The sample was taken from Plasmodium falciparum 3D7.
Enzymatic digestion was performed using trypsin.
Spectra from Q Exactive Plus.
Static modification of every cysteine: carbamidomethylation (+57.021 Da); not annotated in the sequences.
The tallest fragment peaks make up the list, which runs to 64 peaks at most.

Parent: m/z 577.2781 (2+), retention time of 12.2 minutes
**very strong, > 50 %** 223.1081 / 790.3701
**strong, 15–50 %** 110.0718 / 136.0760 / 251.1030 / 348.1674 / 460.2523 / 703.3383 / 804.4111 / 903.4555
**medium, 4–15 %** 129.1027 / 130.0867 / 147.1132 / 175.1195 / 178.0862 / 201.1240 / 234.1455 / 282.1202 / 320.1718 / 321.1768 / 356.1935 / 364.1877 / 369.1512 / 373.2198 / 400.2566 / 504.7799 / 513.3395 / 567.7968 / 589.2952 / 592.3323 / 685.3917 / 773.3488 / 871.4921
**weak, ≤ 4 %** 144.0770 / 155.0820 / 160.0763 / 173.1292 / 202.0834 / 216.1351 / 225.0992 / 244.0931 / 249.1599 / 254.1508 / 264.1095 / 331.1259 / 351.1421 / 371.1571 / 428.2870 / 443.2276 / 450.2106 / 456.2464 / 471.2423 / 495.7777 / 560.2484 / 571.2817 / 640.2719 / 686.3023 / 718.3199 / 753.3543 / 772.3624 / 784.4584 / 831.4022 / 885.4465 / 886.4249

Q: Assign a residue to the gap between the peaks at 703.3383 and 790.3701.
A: With a residue mass of 87.0320, serine (S) matches the gap of 87.0318.

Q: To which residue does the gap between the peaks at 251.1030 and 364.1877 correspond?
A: For a gap of 113.0847, the match is leucine or isoleucine (L/I), with residue mass 113.0841.

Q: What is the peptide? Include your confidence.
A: SYLSNESPTR
Conf.: 99%

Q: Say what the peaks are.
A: a2 at 223.1081 | y7 at 790.3701 | y8 at 903.4555 | b2 at 251.1030 | y4 at 460.2523 | y6 at 703.3383 | Y immonium at 136.0760 | y5 at 589.2952 | y3 at 373.2198 | internal LS at 201.1240 | y3-NH3 at 356.1935 | b3 at 364.1877 | y1 at 175.1195 | y7-NH3 at 773.3488 | y8-NH3 at 886.4249 | y7-H2O at 772.3624 | internal LS-CO at 173.1292 | y4-NH3 at 443.2276 | y8-H2O at 885.4465 | y5-H2O at 571.2817 | internal SN at 202.0834 | internal NE at 244.0931 | internal SNE at 331.1259
Probably mixed in: SGHSVGDLPGVK, charge 2, m/z 576.81; its peaks: y1 at 147.1132 | b3 at 282.1202 | b4 at 369.1512 | y4 at 400.2566 | y5 at 513.3395 | b7 at 640.2719 | y7 at 685.3917 | b8 at 753.3543 | y8 at 784.4584 | y9 at 871.4921